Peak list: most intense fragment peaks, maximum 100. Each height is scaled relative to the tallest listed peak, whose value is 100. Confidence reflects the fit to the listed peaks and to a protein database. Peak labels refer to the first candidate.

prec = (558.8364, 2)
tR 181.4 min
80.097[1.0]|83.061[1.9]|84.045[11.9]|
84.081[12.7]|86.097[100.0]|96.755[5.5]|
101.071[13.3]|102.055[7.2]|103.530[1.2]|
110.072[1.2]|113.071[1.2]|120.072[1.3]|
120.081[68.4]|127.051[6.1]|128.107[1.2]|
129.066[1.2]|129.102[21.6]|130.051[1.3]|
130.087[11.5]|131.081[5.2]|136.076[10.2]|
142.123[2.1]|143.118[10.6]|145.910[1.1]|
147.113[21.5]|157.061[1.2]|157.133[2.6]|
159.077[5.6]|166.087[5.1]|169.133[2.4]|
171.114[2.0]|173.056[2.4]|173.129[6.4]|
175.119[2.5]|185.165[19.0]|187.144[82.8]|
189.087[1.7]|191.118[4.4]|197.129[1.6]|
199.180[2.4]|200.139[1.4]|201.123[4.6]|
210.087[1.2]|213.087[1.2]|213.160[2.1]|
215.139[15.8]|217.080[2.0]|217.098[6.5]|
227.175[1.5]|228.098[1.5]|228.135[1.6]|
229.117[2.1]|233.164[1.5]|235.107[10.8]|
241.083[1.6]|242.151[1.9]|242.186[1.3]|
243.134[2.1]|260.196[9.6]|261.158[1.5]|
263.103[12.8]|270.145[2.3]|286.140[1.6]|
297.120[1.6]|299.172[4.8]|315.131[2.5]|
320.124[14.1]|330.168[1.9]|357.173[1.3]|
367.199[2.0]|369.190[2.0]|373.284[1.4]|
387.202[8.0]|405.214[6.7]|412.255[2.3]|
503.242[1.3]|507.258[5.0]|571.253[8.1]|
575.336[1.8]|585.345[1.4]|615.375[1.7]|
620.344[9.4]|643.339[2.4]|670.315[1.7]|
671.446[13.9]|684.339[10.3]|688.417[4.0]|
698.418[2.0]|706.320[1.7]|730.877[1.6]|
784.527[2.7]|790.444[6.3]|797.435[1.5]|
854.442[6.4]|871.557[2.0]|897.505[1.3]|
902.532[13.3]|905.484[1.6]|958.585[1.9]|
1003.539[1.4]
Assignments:
147.113: y1 +K
260.196: y2 +L
373.284: y3 +I
671.446: y6 +GLQ
784.527: y7 +I
871.557: y8 +S
958.585: y9 +S
159.077: b2 +AS
503.242: b6
129.102: y1-H2O
130.087: y1-NH3
242.186: y2-H2O
228.098: b3-H2O
315.131: b4-H2O
131.081: a2
299.172: internal-GLQ
412.255: internal-IGLQ
84.045: imm. Q-NH3
84.081: imm. K-NH3
86.097: imm. L/I
101.071: imm. Q
Likeliest peptide: ASSSIGLQILK [secure, 99%]
Mods: none
Molecular formula: C49H89N13O16
Matched intensity: 35%
Bond coverage: 8 of 10
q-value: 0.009
Observed mass: 1115.658 Da
Likely interfering peptide: FDGILGM(+15.99)GYK [z=2] - b2 263.103, b3 320.124, y3 367.199, y5 571.253, y6 684.339, y8 854.442

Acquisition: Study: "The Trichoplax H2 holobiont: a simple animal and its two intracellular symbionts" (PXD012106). Organism(s): Trichoplax sp. H2. Experimental condition: material: whole animals. Peptides were generated by digestion with trypsin. Setup: Q Exactive, HCD.